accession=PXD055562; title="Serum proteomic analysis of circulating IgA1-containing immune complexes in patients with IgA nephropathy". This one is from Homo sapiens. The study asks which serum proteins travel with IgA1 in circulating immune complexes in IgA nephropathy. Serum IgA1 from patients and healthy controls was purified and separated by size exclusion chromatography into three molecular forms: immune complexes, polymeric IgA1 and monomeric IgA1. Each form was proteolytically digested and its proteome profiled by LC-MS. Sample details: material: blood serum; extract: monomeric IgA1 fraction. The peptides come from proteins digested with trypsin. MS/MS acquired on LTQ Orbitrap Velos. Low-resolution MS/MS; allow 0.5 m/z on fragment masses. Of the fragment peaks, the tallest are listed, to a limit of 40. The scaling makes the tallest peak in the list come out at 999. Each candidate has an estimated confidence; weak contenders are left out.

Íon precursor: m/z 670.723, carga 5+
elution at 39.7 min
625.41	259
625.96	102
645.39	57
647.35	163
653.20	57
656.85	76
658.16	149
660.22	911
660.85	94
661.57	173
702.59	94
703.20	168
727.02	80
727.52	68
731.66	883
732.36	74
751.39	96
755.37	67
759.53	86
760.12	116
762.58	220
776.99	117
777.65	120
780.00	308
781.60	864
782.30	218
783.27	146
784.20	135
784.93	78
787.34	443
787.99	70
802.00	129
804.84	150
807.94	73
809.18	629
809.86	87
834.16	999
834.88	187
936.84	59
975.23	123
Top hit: no reliable match
Neutral mass: 3348.579 Da